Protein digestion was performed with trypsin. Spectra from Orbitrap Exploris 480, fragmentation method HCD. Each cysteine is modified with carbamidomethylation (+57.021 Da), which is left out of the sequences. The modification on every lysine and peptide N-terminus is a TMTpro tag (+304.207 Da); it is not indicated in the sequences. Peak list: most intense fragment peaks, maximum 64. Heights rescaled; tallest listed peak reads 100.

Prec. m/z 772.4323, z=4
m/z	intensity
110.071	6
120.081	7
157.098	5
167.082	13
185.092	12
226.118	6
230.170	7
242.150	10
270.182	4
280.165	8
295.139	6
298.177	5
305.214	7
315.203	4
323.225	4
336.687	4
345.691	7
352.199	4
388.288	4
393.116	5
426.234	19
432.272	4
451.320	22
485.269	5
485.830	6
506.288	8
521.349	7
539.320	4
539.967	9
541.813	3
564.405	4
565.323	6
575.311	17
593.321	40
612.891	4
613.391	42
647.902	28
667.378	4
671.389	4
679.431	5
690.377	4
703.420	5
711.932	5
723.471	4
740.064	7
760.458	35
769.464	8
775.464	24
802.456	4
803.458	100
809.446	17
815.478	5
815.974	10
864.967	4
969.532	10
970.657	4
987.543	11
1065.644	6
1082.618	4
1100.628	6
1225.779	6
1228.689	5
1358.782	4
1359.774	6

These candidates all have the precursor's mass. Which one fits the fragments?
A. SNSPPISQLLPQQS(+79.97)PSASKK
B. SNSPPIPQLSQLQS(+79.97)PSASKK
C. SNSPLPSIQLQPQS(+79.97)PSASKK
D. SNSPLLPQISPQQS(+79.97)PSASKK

Final answer: C, SNSPLPSIQLQPQS(+79.97)PSASKK. In terms of matched b and y ions, the counts are 11 for A, 9 for B, 15 for C and 10 for D.

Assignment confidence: high
Interpreted peaks: 451.320 y1; 970.657 y3; 485.830 y3++; 521.349 y4++; 1225.779 y6; 613.391 y6++; 809.446 y9++; 539.967 y9+++; 506.288 b2; 593.321 b3; 690.377 b4; 803.458 b5; 987.543 b7; 1100.628 b8; 1228.689 b9; 647.902 y7-H3PO4++; 711.932 y8-H3PO4++; 760.458 y9-H3PO4++; 864.967 y10-NH3++; 575.311 b3-H2O; 969.532 b7-H2O; 1082.618 b8-H2O; 565.323 a3; 775.464 a5; 157.098 int(SP-CO); 167.082 int(SP-H2O); 185.092 int(SP); 226.118 int(QP); 242.150 int(IQ); 280.165 int(SPL-H2O); 298.177 int(SPL); 393.116 int(PQS(+79.97)); 426.234 int(PSIQ); 539.320 int(PSIQL); 667.378 int(PSIQLQ); 305.214 intact tag